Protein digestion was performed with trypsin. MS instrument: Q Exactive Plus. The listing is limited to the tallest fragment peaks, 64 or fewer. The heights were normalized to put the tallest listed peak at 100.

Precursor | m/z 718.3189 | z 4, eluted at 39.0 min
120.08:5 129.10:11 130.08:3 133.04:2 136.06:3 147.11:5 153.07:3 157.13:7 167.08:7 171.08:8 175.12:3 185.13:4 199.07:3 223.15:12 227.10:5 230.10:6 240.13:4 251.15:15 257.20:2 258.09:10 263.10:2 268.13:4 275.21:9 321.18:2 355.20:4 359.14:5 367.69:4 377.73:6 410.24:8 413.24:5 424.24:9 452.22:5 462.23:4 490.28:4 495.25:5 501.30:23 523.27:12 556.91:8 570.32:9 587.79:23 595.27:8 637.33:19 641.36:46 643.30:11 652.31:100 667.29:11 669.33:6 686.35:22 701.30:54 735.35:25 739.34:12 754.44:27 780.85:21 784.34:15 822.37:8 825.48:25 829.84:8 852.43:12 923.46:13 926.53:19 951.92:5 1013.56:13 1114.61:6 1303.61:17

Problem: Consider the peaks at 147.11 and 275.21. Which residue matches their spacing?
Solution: Taking the difference yields 128.10, in agreement with lysine (K), residue mass 128.09.

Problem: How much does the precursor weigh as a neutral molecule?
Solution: It is 2869.246 Da, since (m/z − 1.00728) × 4 gives that value.

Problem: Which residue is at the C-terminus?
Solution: That is lysine (K).

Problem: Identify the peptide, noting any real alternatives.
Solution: HIKEEPLS(ph)EEEPC(cam)TSTAIAS(ph)PEKK
Probability correct: 0.99

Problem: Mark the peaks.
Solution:
* 147.11 = y1
* 275.21 = y2
* 501.30 = y4
* 739.34 = y6
* 852.43 = y7
* 923.46 = y8
* 462.23 = y8^2
* 735.35 = y13^2
* 251.15 = b2
* 637.33 = b5
* 367.69 = b6^2
* 424.24 = b7^2
* 701.30 = b11^2
* 829.84 = b13^2
* 129.10 = y1-H2O
* 130.08 = y1-NH3
* 257.20 = y2-H2O
* 570.32 = y5-H3PO4
* 641.36 = y6-H3PO4
* 321.18 = y6-H3PO4^2
* 754.44 = y7-H3PO4
* 377.73 = y7-H3PO4^2
* 825.48 = y8-H3PO4
* 413.24 = y8-H3PO4^2
* 926.53 = y9-H3PO4
* 1013.56 = y10-H3PO4
* 1114.61 = y11-H3PO4
* 686.35 = y13-H3PO4^2
* 490.28 = b4-H2O
* 523.27 = b9-H3PO4^2
* 587.79 = b10-H3PO4^2
* 1303.61 = b11-H3PO4
* 652.31 = b11-H3PO4^2
* 780.85 = b13-H3PO4^2
* 223.15 = a2
* 157.13 = int AI-CO
* 185.13 = int AI
* 227.10 = int EP
* 230.10 = int PC(cam)-CO
* 258.09 = int PC(cam)
* 355.20 = int PEK
* 359.14 = int PC(cam)T
* 133.04 = imm. C(cam)

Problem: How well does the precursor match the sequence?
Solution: Compared with the calculated m/z (718.3196), the error amounts to -1.0 ppm.

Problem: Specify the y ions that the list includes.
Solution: y1, y2, y4, y6, y7, y8 and y13.

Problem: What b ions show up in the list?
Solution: b2, b5, b6, b7, b11 and b13.

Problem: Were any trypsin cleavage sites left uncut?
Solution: 2 missed: after K3 and K23.